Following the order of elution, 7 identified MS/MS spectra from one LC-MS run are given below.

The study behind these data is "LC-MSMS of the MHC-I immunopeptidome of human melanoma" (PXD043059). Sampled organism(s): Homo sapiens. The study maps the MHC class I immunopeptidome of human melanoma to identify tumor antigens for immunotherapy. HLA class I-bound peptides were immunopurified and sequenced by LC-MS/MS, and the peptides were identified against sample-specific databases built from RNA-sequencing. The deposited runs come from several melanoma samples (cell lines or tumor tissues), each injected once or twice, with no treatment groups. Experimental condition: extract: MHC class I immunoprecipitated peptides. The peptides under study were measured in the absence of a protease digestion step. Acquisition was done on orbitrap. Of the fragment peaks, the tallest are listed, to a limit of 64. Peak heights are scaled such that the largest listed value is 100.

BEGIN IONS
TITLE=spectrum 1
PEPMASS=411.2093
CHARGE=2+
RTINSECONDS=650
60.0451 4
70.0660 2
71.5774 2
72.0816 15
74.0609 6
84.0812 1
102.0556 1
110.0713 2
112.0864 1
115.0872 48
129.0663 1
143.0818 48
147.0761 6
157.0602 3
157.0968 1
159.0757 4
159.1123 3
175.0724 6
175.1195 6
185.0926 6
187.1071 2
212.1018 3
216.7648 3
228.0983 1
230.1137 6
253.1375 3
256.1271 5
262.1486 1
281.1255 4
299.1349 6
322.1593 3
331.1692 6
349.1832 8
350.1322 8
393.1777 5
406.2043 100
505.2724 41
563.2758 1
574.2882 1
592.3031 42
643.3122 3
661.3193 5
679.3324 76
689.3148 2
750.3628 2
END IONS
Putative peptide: AASSVGSSR (prob. 0.99)
Share of listed intensity explained: 89%; Protein: Microtubule cross-linking factor 2 (MTCL2, O94964)
Fragment ions: {"immonium S": 60.0451, "immonium V": 72.0816, "immonium R-NH3": 112.0864, "a_2": 115.0872, "b_2": 143.0818, "int SS-CO": 147.0761, "int SS-H2O": 157.0602, "int VG": 157.0968, "int AS": 159.0757, "int SV-CO": 159.1123, "int SS": 175.0724, "y_1": 175.1195, "int SV": 187.1071, "b_3-H2O": 212.1018, "b_3": 230.1137, "y_5(2+)": 253.1375, "y_2": 262.1486, "b_4-H2O": 299.1349, "y_3-H2O": 331.1692, "y_3": 349.1832, "y_4": 406.2043, "y_5": 505.2724, "y_6-H2O": 574.2882, "y_6": 592.3031, "y_7-H2O": 661.3193, "y_7": 679.3324, "y_8": 750.3628}

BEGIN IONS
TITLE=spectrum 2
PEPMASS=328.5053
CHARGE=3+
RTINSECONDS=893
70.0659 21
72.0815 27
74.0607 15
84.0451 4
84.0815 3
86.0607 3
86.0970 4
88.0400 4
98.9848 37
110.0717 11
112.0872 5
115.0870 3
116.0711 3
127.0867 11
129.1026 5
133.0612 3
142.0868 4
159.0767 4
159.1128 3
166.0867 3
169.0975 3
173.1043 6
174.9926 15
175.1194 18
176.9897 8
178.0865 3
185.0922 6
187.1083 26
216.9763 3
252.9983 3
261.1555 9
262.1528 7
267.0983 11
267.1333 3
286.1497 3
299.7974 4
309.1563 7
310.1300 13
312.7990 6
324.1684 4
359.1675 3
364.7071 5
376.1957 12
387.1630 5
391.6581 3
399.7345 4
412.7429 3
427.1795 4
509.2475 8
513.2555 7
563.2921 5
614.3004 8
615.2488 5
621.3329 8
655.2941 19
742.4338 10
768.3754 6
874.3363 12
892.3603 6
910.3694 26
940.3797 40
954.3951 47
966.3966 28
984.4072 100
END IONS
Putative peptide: SVHANVNSR (prob. 0.99)
Share of listed intensity explained: 18%; Protein: Rabankyrin-5 (ANKFY1, Q9P2R3)
Fragment ions: {"immonium V": 72.0815, "immonium H": 110.0717, "immonium R-NH3": 112.0872, "a_2": 159.1128, "b_2-H2O": 169.0975, "y_1": 175.1194, "b_2": 187.1083, "y_2": 262.1528, "y_5-H2O(2+)": 286.1497, "b_3": 324.1684, "y_3-NH3": 359.1675, "y_3": 376.1957, "b_5": 509.2475}

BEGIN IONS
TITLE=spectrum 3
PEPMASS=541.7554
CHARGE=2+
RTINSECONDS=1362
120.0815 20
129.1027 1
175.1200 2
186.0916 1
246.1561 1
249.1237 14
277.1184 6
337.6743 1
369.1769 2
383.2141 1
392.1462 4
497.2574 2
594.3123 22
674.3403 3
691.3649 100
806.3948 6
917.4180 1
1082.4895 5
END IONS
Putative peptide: FEDPPNHAR (prob. 0.99)
Share of listed intensity explained: 95%; Protein: DNA (cytosine-5)-methyltransferase 1 (DNMT1, P26358)
Fragment ions: {"immonium F": 120.0815, "y_1": 175.1200, "y_2": 246.1561, "a_2": 249.1237, "b_2": 277.1184, "y_6-NH3(2+)": 337.6743, "y_3": 383.2141, "b_3": 392.1462, "y_4": 497.2574, "y_5": 594.3123, "y_6-NH3": 674.3403, "y_6": 691.3649, "y_7": 806.3948, "y_8-H2O": 917.4180}

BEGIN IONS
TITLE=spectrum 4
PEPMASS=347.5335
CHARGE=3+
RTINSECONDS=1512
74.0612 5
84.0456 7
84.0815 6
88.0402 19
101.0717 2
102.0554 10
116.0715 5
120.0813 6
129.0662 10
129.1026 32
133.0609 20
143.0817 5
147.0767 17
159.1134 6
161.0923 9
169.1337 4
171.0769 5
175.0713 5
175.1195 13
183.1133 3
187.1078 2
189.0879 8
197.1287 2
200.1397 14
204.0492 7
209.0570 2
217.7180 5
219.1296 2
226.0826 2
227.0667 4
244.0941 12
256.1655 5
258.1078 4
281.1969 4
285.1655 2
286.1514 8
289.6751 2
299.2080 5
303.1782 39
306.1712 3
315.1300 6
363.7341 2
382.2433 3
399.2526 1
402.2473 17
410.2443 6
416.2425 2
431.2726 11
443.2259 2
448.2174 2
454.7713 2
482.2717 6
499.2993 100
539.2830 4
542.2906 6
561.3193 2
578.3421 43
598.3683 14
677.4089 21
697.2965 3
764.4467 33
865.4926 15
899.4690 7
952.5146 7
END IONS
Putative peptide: DQAKVPVQR (prob. 0.99)
Share of listed intensity explained: 43%; Protein: MAGE-like protein 2 (MAGEL2, Q9UJ55)
Fragment ions: {"immonium Q-NH3": 84.0456, "immonium K-NH3": 84.0815, "a_1": 88.0402, "immonium Q": 101.0717, "y_1": 175.1195, "b_2-H2O": 226.0826, "b_2-NH3": 227.0667, "b_2": 244.0941, "y_2-H2O": 285.1655, "y_2-NH3": 286.1514, "int AKV": 299.2080, "y_2": 303.1782, "b_3": 315.1300, "y_6(2+)": 363.7341, "y_7(2+)": 399.2526, "y_3": 402.2473, "b_4": 443.2259, "y_8-NH3(2+)": 454.7713, "y_4-NH3": 482.2717, "y_4": 499.2993, "b_5": 542.2906, "y_5": 598.3683}
Apparently also in the isolation window: SSTSVFKQR [z=3] - b_2 175.0713, y_3 431.2726, y_4 578.3421, y_5 677.4089, y_6 764.4467, y_7 865.4926

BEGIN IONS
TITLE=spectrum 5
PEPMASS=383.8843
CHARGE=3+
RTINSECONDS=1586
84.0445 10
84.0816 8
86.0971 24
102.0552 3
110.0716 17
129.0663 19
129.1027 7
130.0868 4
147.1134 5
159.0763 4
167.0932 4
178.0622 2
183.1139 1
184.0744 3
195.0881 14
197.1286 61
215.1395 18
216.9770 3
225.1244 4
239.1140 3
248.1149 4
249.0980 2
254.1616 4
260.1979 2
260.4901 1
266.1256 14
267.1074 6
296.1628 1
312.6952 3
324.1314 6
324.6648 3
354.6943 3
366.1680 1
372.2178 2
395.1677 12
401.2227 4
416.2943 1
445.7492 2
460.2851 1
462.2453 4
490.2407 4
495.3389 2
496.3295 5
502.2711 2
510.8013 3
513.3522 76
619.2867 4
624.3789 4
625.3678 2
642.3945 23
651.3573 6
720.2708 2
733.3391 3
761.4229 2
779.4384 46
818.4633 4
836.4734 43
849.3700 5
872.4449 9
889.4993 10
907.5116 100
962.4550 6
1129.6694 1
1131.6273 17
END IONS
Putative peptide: EIAGHEPRIK (prob. 0.99)
Share of listed intensity explained: 72%; Protein: Spectrin alpha chain, non-erythrocytic 1 (SPTAN1, Q13813)
Fragment ions: {"immonium E-H2O": 84.0445, "immonium K-NH3": 84.0816, "immonium L/I": 86.0971, "a_1": 102.0552, "immonium H": 110.0716, "int AG": 129.0663, "y_1-H2O": 129.1027, "y_1-NH3": 130.0868, "y_1": 147.1134, "int GH-CO": 167.0932, "int GH": 195.0881, "a_2": 215.1395, "b_2-H2O": 225.1244, "int HE-CO": 239.1140, "int HE-H2O": 249.0980, "int PR": 254.1616, "y_2": 260.1979, "int AGH": 266.1256, "int HE": 267.1074, "b_3-H2O": 296.1628, "y_5-H2O(2+)": 312.6952, "int GHE": 324.1314, "int AGHE": 395.1677, "y_3": 416.2943, "y_8-NH3(2+)": 445.7492, "b_5-H2O": 490.2407, "y_4-H2O": 495.3389, "y_4-NH3": 496.3295, "b_9(2+)": 502.2711, "y_9(2+)": 510.8013, "y_4": 513.3522, "b_6-H2O": 619.2867, "y_5-H2O": 624.3789, "y_5-NH3": 625.3678, "y_5": 642.3945, "y_7-H2O": 818.4633, "y_7": 836.4734, "b_8-H2O": 872.4449, "y_8-H2O": 889.4993, "y_8": 907.5116}

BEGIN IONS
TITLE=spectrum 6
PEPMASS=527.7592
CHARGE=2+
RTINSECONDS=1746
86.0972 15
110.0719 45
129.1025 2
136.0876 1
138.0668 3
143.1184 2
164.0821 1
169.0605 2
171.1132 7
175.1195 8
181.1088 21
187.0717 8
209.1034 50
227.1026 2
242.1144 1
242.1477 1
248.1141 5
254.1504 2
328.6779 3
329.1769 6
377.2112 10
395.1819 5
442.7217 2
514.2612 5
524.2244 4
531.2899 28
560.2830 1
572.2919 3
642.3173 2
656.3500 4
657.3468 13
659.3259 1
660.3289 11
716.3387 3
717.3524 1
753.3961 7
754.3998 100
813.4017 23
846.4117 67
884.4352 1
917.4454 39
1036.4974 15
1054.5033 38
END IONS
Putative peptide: HAWEPTGTR (prob. 0.99)
Share of listed intensity explained: 57%; Protein: Tubulin epsilon and delta complex protein 2 (TEDC2, Q7L2K0)
Fragment ions: {"immonium H": 110.0719, "y_1": 175.1195, "a_2": 181.1088, "b_2": 209.1034, "int EP": 227.1026, "b_3": 395.1819, "y_5-NH3": 514.2612, "b_4": 524.2244, "y_5": 531.2899, "y_6-H2O": 642.3173, "y_6": 660.3289, "y_7": 846.4117, "y_8": 917.4454, "prec": 1054.5033}

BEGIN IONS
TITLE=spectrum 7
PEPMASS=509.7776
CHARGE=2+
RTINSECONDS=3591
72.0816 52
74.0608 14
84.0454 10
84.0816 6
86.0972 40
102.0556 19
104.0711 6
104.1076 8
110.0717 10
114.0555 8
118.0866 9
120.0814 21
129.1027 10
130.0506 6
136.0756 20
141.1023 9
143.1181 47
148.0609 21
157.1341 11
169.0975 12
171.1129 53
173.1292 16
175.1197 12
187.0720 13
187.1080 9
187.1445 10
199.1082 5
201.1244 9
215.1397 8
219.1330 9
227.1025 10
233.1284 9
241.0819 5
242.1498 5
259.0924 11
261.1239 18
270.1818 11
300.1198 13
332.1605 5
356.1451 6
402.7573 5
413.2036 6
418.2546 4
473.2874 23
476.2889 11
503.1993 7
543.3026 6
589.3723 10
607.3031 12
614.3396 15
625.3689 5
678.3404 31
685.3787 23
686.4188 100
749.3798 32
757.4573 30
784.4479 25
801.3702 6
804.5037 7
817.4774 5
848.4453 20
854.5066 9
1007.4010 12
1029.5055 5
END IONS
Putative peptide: AVVAAVM[Oxidation]WR (prob. 0.98)
Share of listed intensity explained: 35%
Fragment ions: {"immonium V": 72.0816, "a_2": 143.1181, "b_2": 171.1129, "y_1": 175.1197, "int VAA": 242.1498, "b_3": 270.1818, "y_4-CH4SO": 543.3026, "y_4": 607.3031, "y_5-CH4SO": 614.3396, "y_5": 678.3404, "y_6-CH4SO": 685.3787, "y_6": 749.3798, "y_7-CH4SO": 784.4479, "y_7": 848.4453}